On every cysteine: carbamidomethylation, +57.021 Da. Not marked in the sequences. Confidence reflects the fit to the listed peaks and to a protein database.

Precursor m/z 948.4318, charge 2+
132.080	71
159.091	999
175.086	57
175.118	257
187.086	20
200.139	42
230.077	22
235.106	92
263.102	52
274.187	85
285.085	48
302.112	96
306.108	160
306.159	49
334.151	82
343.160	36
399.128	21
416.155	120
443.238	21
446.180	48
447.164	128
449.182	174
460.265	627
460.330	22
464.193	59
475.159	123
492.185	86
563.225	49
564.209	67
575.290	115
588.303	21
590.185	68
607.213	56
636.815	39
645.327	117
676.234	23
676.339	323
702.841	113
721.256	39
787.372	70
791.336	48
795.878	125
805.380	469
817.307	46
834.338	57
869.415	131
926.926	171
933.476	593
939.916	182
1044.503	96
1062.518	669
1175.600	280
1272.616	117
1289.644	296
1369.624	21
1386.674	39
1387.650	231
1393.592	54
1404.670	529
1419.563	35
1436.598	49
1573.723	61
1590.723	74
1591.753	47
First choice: (carb)-DFWDNLEKETDWVR
Certainty: 0.80
Measured neutral mass: 1894.849 Da
Annotation: immonium W (159.091); y1 (175.118); int DN (230.077); y2 (274.187); int WD (302.112); b2 (306.108); int FW-CO (306.159); int FW (334.151); int DNL (343.160); int WDN (416.155); y3-NH3 (443.238); int FWD (449.182); y3 (460.265); a3 (464.193); b3 (492.185); int FWDN (563.225); y4 (575.290); y9^2 (588.303); b4 (607.213); y10-NH3^2 (636.815); y10^2 (645.327); y5 (676.339); y11^2 (702.841); b5 (721.256); y6-H2O (787.372); y12^2 (795.878); y6 (805.380); b6-NH3 (817.307); b6 (834.338); y13^2 (869.415); y7 (933.476); precursor-NH3^2 (939.916); y8-H2O (1044.503); y8 (1062.518); y9 (1175.600); y10-NH3 (1272.616); y10 (1289.644); y11-NH3 (1387.650); y11 (1404.670); b11-NH3 (1419.563); b11 (1436.598); y12-NH3 (1573.723)

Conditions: The proteins were cleaved with trypsin. Spectra from Q Exactive Plus.